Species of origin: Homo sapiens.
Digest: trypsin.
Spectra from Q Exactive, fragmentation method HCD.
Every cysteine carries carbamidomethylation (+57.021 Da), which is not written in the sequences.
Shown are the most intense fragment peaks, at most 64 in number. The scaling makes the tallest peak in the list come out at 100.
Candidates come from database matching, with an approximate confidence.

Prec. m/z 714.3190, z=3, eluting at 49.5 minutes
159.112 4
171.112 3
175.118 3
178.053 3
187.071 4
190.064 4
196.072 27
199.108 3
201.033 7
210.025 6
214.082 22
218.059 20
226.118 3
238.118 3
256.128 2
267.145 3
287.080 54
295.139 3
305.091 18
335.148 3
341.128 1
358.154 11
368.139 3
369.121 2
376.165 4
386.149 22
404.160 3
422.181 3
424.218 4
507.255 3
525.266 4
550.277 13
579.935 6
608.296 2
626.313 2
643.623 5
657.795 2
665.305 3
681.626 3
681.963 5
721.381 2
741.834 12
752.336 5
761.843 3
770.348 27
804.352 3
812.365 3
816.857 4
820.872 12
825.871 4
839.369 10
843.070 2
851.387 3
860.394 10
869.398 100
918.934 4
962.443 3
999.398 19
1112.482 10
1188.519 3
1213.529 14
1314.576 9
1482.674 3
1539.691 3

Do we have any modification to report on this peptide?
No, there is none to report.

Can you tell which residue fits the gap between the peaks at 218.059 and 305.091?
Gap: 87.032 | Match: serine (S) | Residue mass: 87.032

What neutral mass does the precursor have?
Evaluating 3 × (m/z − 1.00728) gives 2139.935 Da.

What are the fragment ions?
y1+	175.118
y2+	335.148
y3+	422.181
y4+	550.277
y5+	665.305
y6+	752.336
y7+	839.369
y8+	999.398
y9+	1112.482
y10+	1213.529
y11+	1314.576
y11++	657.795
y13+	1482.674
y13++	741.834
y14+	1539.691
y14++	770.348
y15++	820.872
y16++	869.398
y17++	918.934
y18++	962.443
b2+	218.059
b3+	305.091
b4+	404.160
b17++	860.394
y14-NH3++	761.843
y15-NH3++	812.365
b3-H2O+	287.080
b4-H2O+	386.149
b17-H2O++	851.387
a2+	190.064
a4+	376.165
int. PT-CO	171.112
int. PT	199.108
int. GPA	226.118
int. PTG-H2O	238.118
int. PTG	256.128
int. PTGPA	424.218
int. PTGPAT	525.266

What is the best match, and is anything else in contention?
GCSVPTGPATTICSSDKSCR
Assignment confidence: 99%
Close rivals: none found

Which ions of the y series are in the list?
y1, y2, y3, y4, y5, y6, y7, y8, y9, y10, y11, y13, y14, y15, y16, y17 and y18.

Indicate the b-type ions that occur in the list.
b2, b3, b4 and b17.

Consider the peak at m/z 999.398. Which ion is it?
The peak at m/z 999.398 comes from y8+, that is, the last 8 residues (CSSDKSCR), charge 1+.